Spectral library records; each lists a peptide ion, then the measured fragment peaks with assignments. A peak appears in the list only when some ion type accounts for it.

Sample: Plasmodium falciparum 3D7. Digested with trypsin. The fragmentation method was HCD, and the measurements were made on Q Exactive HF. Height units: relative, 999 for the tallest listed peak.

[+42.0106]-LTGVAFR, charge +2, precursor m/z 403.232
72.081/59 = imm V;
74.060/27 = imm T;
86.097/127 = imm L/I;
112.087/19 = imm R-NH3;
120.081/47 = imm F;
128.107/999 = a1;
129.102/23 = internal-GV-CO;
157.097/19 = internal-GV;
158.092/47 = y1-NH3;
159.077/14 = internal-TG;
175.119/165 = y1;
191.117/32 = internal-AF-CO;
219.112/35 = internal-AF;
228.134/35 = internal-GVA;
229.155/86 = a2;
239.139/30 = b2-H2O;
257.150/23 = b2;
258.144/24 = internal-TGV;
296.159/26 = b3-H2O;
305.160/80 = y2-NH3;
322.187/33 = y2;
329.181/14 = internal-TGVA;
376.198/56 = y3-NH3;
393.224/103 = y3;
492.292/42 = y4;
532.293/15 = y5-NH3;
549.314/314 = y5;
632.353/11 = y6-H2O;
650.361/196 = y6
Assignment confidence: probable